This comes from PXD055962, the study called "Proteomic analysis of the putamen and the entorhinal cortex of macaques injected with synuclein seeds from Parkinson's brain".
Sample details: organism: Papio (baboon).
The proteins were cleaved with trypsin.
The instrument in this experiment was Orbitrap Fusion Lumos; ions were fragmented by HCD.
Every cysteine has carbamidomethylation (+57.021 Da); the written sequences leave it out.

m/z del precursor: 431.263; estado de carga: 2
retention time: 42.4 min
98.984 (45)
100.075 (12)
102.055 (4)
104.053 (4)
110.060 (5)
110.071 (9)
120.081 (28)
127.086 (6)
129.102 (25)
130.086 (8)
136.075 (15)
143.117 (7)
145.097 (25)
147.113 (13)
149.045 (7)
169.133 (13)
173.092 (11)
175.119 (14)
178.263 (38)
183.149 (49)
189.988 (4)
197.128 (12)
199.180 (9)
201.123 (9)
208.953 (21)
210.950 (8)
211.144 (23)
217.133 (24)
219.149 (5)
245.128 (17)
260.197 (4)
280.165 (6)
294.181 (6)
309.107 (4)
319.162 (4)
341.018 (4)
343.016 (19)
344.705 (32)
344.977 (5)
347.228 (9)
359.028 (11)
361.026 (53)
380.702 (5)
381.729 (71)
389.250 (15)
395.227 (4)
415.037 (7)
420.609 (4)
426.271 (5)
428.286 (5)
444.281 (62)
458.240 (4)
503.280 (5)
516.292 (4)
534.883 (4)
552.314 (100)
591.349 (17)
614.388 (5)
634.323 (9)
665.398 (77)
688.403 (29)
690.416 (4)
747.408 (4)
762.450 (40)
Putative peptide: VPLYTLR
Confidence in the match: very strong, 99%
Modifications: none
Theoretical neutral mass: 860.5120 Da
Matched intensity: 32%
Bond coverage: 5 of 6
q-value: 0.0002
Protein match: U8 snoRNA-decapping enzyme (NUDT16, A0A096MTN4)
Position in protein: 143-149
Peak identities:
ion	m/z
imm Y	136.075
a2	169.133
y1	175.119
b2	197.128
y6++	381.729
y3	389.250
y4	552.314
y5	665.398
y6	762.450